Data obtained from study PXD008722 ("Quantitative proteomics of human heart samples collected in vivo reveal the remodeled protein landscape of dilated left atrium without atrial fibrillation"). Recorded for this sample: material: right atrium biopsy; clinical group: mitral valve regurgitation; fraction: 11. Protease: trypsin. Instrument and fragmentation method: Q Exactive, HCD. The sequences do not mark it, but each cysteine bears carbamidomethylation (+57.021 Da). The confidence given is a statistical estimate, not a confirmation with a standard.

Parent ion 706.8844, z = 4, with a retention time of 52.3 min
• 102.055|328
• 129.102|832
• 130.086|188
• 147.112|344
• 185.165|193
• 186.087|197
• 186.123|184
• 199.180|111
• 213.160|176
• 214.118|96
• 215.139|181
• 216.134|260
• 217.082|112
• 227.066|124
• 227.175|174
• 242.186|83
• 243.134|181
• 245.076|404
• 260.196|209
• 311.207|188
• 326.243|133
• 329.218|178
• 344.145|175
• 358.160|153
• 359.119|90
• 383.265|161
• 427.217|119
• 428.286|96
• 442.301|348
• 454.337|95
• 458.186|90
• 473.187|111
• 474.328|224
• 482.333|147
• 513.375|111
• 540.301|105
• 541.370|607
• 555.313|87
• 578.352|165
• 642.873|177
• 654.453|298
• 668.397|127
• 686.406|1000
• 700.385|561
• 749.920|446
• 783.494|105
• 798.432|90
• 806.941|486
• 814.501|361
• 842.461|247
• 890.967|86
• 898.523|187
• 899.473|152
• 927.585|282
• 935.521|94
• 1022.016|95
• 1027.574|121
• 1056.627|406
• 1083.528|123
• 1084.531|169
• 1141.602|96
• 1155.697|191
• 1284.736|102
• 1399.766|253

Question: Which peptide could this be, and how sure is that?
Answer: SKLLVLEDENANVDEVELKPDTLIK
Probability: 0.99

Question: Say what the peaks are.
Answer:
E immonium	102.055
y1-H2O+	129.102
y1-NH3+	130.086
y1+	147.112
int LV-CO	185.165
int NA	186.087
int NV-CO	186.123
int LL-CO	199.180
int LV	213.160
int NV	214.118
int TL	215.139
b2+	216.134
int DT	217.082
int ED-H2O	227.066
int LL	227.175
y2-H2O+	242.186
int LE	243.134
int ED	245.076
y2+	260.196
b3-H2O+	311.207
int LLV	326.243
b3+	329.218
int VDE	344.145
int LED	358.160
int DEN	359.119
int PDTL	427.217
b4+	442.301
int KLLV	454.337
int NVDE	458.186
int DEVE	473.187
y4+	474.328
a5+	513.375
int PDTLI	540.301
b5+	541.370
y10++	578.352
y11++	642.873
b6+	654.453
y6-H2O+	668.397
y6+	686.406
y12++	700.385
y13++	749.920
b7+	783.494
y14-NH3++	798.432
y14++	806.941
y7+	814.501
y15++	842.461
y16-NH3++	890.967
b8+	898.523
y16++	899.473
y8+	927.585
b9+	1027.574
y9+	1056.627
b10+	1141.602
y10+	1155.697
y11+	1284.736
y12+	1399.766

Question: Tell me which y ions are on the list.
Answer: y1, y2, y4, y6, y7, y8, y9, y10, y11, y12, y13, y14, y15 and y16.

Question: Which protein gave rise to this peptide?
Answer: Cullin-1 (CUL1, Q13616), residues 646 to 670.